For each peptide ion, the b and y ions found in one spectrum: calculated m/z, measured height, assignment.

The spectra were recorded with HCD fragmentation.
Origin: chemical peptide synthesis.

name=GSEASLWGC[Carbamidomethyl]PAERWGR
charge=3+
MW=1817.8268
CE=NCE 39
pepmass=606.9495
mz RA Annotation
145.061 16 b(2)
175.119 24 y(1)
232.140 7 y(2)
274.103 13 b(3)
287.664 8 y(4)++
345.140 5 b(4)
418.220 18 y(3)
432.173 2 b(5)
436.230 30 y(7)++
516.246 13 y(8)++
544.756 75 y(9)++
545.257 47 b(6)
574.321 7 y(4)
637.796 100 y(10)++
694.338 32 y(11)++
703.363 1 y(5)
737.854 55 y(12)++
773.373 30 y(13)++
837.894 7 y(14)++
871.453 12 y(7)
1031.484 2 y(8)
1088.505 6 y(9)
1274.585 1 y(10)
//

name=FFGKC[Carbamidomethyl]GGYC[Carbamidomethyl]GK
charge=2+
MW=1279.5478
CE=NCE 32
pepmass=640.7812
mz RA Annotation
147.113 10 y(1)
204.134 25 y(2)
295.144 19 b(2)
352.166 8 b(3)
364.165 32 y(3)
401.155 1 y(7)++
465.202 15 y(8)++
480.261 2 b(4)
493.713 39 y(9)++
527.228 8 y(4)
567.247 43 y(10)++
584.250 11 y(5)
640.291 9 b(5)
641.271 100 y(6)
697.313 2 b(6)
754.334 1 b(7)
801.302 77 y(7)
917.397 3 b(8)
929.397 10 y(8)
986.418 65 y(9)
1077.428 2 b(9)
1133.487 6 y(10)
//

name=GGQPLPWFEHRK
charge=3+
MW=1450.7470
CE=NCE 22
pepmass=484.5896
mz RA Annotation
115.050 7 b(2)
147.113 1 y(1)
243.109 9 b(3)
303.214 1 y(2)
340.162 1 b(4)
440.273 1 y(3)
451.735 1 y(6)++
453.246 1 b(5)
500.262 36 y(7)++
556.804 4 y(8)++
569.315 1 y(4)
605.330 100 y(9)++
669.359 1 y(10)++
716.384 1 y(5)
902.463 1 y(6)
999.516 5 y(7)
//

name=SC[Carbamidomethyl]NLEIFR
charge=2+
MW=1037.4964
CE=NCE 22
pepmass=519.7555
mz RA Annotation
175.119 6 y(1)
248.070 63 b(2)
322.187 23 y(2)
362.113 17 b(3)
396.224 1 y(6)++
435.271 22 y(3)
475.197 17 b(4)
476.239 17 y(7)++
564.314 47 y(4)
604.240 9 b(5)
677.398 27 y(5)
717.324 5 b(6)
791.441 100 y(6)
864.392 2 b(7)
//

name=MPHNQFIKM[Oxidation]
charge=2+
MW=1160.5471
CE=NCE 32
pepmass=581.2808
mz RA Annotation
166.053 98 y(1)
294.148 66 y(2)
366.159 15 b(3)
407.232 11 y(3)
467.234 100 y(7)++
480.202 6 b(4)
515.761 41 y(8)++
554.301 10 y(4)
608.261 12 b(5)
682.359 7 y(5)
755.329 28 b(6)
796.402 25 y(6)
868.413 30 b(7)
933.461 22 y(7)
996.508 9 b(8)
1030.514 8 y(8)
//

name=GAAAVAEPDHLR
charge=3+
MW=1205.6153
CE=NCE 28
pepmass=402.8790
mz RA Annotation
129.066 32 b(2)
175.119 12 y(1)
200.103 25 b(3)
271.140 12 b(4)
288.203 6 y(2)
319.174 58 y(5)++
383.696 6 y(6)++
419.214 26 y(7)++
425.262 16 y(3)
468.749 23 y(8)++
504.267 26 y(9)++
539.786 7 y(10)++
540.289 8 y(4)
637.342 100 y(5)
766.384 18 y(6)
//

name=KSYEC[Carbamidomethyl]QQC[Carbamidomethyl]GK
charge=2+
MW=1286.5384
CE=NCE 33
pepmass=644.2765
mz RA Annotation
147.113 34 y(1)
204.134 54 y(2)
216.134 18 b(2)
364.165 42 y(3)
620.282 22 y(5)
780.313 40 y(6)
909.355 31 y(7)
1072.419 24 y(8)
1141.440 21 b(9)
1159.451 100 y(9)
//

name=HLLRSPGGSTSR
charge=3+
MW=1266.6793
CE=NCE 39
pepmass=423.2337
mz RA Annotation
175.119 51 y(1)
251.150 30 b(2)
260.671 8 b(4)++
331.167 10 y(7)++
450.231 9 y(4)
509.275 69 y(10)++
564.274 31 y(6)
565.817 100 y(11)++
661.326 42 y(7)
748.358 30 y(8)
//

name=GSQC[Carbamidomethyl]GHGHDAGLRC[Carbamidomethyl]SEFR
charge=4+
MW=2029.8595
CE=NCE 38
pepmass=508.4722
mz RA Annotation
145.061 14 b(2)
175.119 33 y(1)
226.119 2 y(3)++
322.187 54 y(2)
449.879 7 y(11)+++
451.230 2 y(3)
468.886 2 y(12)+++
504.191 2 b(10)++
512.753 13 y(8)++
514.572 22 y(13)+++
533.580 8 y(14)+++
538.262 8 y(4)
548.272 100 y(9)++
586.923 13 y(15)+++
605.785 39 y(10)++
674.315 28 y(11)++
698.293 16 y(5)
702.826 77 y(12)++
771.355 9 y(13)++
799.866 11 y(14)++
1095.536 2 y(9)
//

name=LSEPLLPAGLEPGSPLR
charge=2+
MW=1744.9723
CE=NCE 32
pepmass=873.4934
mz RA Annotation
175.119 1 y(1)
201.123 2 b(2)
330.166 2 b(3)
385.256 2 y(3)
427.219 5 b(4)
472.288 1 y(4)
529.309 1 y(5)
540.303 8 b(5)
547.304 7 y(11)++
603.846 4 y(12)++
626.362 19 y(6)
653.387 4 b(6)
708.914 2 y(14)++
755.405 4 y(7)
868.489 1 y(8)
925.510 6 y(9)
996.547 4 y(10)
1093.600 100 y(11)
1206.684 7 y(12)
1319.768 2 y(13)
1416.821 4 y(14)
1545.864 1 y(15)
//

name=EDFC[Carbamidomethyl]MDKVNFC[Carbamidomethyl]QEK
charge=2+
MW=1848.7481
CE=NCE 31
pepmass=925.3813
mz RA Annotation
147.113 33 y(1)
245.077 63 b(2)
276.155 35 y(2)
392.145 33 b(3)
404.214 22 y(3)
526.763 7 y(8)++
552.176 26 b(4)
564.245 65 y(4)
584.277 5 y(9)++
643.763 2 b(10)++
649.797 7 y(10)++
683.216 10 b(5)
711.313 41 y(5)
729.812 44 y(11)++
798.243 16 b(6)
803.347 92 y(12)++
825.356 100 y(6)
860.860 17 y(13)++
924.424 72 y(7)
1025.407 30 b(8)
1052.519 44 y(8)
1139.450 16 b(9)
1167.546 60 y(9)
1286.518 12 b(10)
1298.587 42 y(10)
1446.549 6 b(11)
1458.617 17 y(11)
1574.607 3 b(12)
1605.686 2 y(12)
1703.650 3 b(13)
//